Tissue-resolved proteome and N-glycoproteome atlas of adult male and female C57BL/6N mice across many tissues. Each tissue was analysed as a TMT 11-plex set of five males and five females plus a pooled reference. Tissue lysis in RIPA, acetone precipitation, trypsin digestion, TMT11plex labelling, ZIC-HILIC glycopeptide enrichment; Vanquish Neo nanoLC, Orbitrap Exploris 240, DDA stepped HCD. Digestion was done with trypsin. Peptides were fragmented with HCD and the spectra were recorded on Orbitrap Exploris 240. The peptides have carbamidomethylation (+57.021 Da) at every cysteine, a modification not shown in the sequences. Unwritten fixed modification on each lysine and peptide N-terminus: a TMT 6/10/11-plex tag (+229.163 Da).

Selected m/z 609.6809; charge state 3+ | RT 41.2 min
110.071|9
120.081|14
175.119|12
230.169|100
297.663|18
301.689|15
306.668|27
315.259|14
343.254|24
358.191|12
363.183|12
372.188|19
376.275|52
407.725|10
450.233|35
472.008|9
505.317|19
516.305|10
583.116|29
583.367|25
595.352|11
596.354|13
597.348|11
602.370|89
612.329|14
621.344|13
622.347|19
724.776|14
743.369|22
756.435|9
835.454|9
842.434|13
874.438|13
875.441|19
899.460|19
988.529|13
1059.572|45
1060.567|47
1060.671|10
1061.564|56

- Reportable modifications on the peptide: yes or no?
  Modified: yes (deamidation on Q12).

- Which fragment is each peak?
  376.275 is y1 +K, 505.317 is y2 +Q[Deamidated], 602.370 is y3 +P, 301.689 is y3^2, 612.329 is b4, 306.668 is b4^2, 743.369 is b5 +M, 372.188 is b5^2, 842.434 is b6 +V, 899.460 is b7 +G, 450.233 is b7^2, 297.663 is b4-H2O^2, 363.183 is b5-H2O^2, 110.071 is immonium H, 230.169 is tag ion

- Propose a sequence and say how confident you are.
  1) AHSSMVGVNLPQ[Deamidated]K | 98%

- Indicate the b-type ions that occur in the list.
  b4, b5, b6 and b7.

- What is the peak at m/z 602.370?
  The ion observed at m/z 602.370 is y3. It represents the last 3 residues (PQK), charge 1+.

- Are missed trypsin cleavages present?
  No missed sites.

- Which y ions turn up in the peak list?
  y1, y2 and y3.